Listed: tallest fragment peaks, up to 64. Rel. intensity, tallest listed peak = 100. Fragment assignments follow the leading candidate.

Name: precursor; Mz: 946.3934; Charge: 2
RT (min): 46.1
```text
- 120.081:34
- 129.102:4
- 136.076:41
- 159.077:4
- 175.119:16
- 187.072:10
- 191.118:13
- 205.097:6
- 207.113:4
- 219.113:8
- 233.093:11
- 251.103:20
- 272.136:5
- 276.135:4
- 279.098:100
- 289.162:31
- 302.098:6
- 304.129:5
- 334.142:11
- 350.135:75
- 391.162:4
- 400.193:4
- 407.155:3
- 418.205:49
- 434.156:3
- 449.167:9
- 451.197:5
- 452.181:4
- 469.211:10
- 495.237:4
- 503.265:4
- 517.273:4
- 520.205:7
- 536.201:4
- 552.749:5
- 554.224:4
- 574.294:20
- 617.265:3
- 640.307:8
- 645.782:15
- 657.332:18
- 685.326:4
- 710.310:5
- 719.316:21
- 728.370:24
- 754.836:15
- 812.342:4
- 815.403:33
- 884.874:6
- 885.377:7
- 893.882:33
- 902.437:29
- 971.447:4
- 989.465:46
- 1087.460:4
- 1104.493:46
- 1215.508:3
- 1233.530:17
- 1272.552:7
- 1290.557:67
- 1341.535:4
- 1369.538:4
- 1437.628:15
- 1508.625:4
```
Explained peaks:
175.119	y1
289.162	y2
418.205	y3
517.273	y4
574.294	y5
279.098	b2
350.135	b3
554.224	b5
272.136	y2-NH3
400.193	y3-H2O
251.103	a2
159.077	internal SA
187.072	internal DA
191.118	internal AF-CO
205.097	internal FG
219.113	internal AF
276.135	internal AFG
302.098	internal GED
334.142	internal DAF
391.162	internal DAFG
449.167	internal FGED
120.081	imm(F)
136.076	imm(Y)
Sequence: YDAFGEDSSSAM(cam)GVENR
Assignment confidence: outside chance, 15%
Runners-up: YDAFGE(cam)DSSSAMGVENR, outside chance, 10%; YDAFGED(cam)SSSAMGVENR, outside chance, 5%
Positional isomers that this scan does not fully resolve.
Measured neutral mass: 1890.772 Da

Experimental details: Species in the dataset: Escherichia coli and Homo sapiens. Conditions of this sample: strain: HEK-293; material: cells; method: Q Exactive, data-dependent HCD, unlabeled. The digest was prepared with trypsin. Fragmentation was done with HCD.